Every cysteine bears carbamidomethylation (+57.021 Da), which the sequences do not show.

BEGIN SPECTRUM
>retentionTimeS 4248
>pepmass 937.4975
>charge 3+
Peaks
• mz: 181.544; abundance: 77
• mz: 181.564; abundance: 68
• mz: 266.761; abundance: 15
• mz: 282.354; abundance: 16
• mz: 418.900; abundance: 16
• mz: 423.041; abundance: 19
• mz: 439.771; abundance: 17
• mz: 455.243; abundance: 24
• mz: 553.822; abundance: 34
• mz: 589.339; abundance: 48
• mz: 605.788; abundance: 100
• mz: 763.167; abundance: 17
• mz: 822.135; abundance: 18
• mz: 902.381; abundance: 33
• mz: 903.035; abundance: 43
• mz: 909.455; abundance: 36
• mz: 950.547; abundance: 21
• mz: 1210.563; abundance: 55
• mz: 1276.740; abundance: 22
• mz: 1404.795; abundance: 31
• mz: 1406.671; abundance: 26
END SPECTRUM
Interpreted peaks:
909.455: y8
455.243: y8++
1210.563: y11
605.788: y11++
1406.671: y13
950.547: b11
553.822: b13++
589.339: b14++
1276.740: b15
1404.795: b16
Possible identities:
- KAVQGGAAAPVVGAVQPVPGM[Oxidation]PPM[Oxidation]PQAPR 90%
PTMs: oxidation on M21 and oxidation on M24
Error: -0.9 ppm
Explained intensity: 54%
From protein: U1 small nuclear ribonucleoprotein A (Snrpa, Q62189)
Location: 129-157
Observed mass: 2809.471 Da

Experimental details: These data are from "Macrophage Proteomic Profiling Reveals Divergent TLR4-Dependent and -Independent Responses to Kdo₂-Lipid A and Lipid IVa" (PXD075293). Sample from Mus musculus. Conditions of this sample: strain: immortalized bone-marrow-derived macrophages (iBMDM); material: cells; genotype: AOAH knockout; treatment: Pam3CSK4 priming then transfected Kdo2-lipid A (double stimulation); time: 6 h priming then 24 h transfection. Digest: trypsin. Instrument: LTQ Orbitrap Elite; fragmentation: HCD.